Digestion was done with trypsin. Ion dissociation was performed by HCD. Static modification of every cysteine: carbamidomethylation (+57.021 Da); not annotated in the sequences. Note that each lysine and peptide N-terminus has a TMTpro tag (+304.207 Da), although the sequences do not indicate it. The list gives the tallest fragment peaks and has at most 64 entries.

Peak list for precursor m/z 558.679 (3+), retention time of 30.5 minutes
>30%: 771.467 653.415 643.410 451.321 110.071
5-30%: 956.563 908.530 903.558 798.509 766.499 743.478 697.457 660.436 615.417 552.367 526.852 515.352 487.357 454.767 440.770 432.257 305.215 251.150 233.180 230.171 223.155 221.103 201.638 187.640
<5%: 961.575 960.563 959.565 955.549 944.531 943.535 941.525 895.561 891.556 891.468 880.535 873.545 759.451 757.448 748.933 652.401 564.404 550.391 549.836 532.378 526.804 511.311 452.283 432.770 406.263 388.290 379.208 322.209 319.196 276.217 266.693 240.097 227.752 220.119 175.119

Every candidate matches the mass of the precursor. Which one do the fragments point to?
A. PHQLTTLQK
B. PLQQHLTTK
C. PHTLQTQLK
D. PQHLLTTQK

B

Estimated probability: 0.99
Ion assignments: 110.071 H immonium, 223.155 HL-CO internal, 251.150 HL internal, 305.215 intact tag, 379.208 QHL internal, 451.321 y1, 452.283 y5 2+, 454.767 b5 2+, 487.357 a2, 511.311 b6 2+, 515.352 b2, 552.367 y2, 615.417 a3, 643.410 b3, 653.415 y3, 743.478 a4, 766.499 y4, 771.467 b4, 880.535 a5, 903.558 y5, 908.530 b5